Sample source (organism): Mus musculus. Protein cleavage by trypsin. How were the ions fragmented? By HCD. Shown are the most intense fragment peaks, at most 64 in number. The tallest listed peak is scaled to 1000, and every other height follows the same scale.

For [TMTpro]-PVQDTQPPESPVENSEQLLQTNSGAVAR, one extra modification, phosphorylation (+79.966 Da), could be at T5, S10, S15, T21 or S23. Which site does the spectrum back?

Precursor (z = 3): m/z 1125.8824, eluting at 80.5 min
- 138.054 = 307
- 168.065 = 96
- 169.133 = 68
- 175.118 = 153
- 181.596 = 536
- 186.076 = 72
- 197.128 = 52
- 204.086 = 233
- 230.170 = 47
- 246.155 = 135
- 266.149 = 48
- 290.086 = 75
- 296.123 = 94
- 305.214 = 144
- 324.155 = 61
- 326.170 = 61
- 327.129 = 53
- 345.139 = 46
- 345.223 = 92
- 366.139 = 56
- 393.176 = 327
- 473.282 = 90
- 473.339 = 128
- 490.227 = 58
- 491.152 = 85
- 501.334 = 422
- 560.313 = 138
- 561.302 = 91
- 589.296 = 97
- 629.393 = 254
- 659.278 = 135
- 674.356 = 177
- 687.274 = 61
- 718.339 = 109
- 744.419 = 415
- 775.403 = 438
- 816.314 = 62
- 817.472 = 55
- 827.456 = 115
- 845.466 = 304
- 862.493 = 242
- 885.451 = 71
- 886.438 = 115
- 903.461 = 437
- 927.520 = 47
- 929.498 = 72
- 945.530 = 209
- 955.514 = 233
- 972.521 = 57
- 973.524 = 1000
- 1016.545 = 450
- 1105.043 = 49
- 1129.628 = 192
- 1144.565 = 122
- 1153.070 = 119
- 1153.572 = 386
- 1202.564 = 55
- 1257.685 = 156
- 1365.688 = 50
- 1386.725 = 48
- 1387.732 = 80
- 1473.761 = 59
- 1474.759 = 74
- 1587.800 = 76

S10 is the modified position, so the peptide reads [TMTpro]-PVQDTQPPES[Phospho]PVENSEQLLQTNSGAVAR. Placement on S10 fits b5 at 845.466 and b6 at 973.524; placement on T5 does not. For y14 at 1473.761 and y15 at 1587.800, S10 gives a match and placement on S15 gives none. The ion evidence from y8 at 775.403, y9 at 903.461 and y10 at 1016.545 matches a modified S10 and not a modification on T21.

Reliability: secure, 99%
Matched peaks: 169.133 = internal PV-CO, 175.118 = y1, 197.128 = internal PV, 246.155 = y2, 305.214 = cleaved tag, 324.155 = internal PPE, 326.170 = internal PVE, 327.129 = internal QDT-H2O, 345.139 = internal QDT, 345.223 = y3, 473.282 = y5, 473.339 = a2, 491.152 = internal PPES[Phospho], 501.334 = b2, 560.313 = y6, 629.393 = b3, 674.356 = y7, 687.274 = internal PPES[Phospho]PV, 744.419 = b4, 775.403 = y8, 817.472 = a5, 827.456 = b5-H2O, 845.466 = b5, 885.451 = y9-H2O, 886.438 = y9-NH3, 903.461 = y9, 945.530 = a6, 955.514 = b6-H2O, 973.524 = b6, 1016.545 = y10, 1129.628 = y11, 1153.070 = y22-H3PO4^2+, 1257.685 = y12, 1365.688 = b10-H3PO4, 1386.725 = y13, 1387.732 = y13 isotope, 1473.761 = y14, 1474.759 = y14 isotope, 1587.800 = y15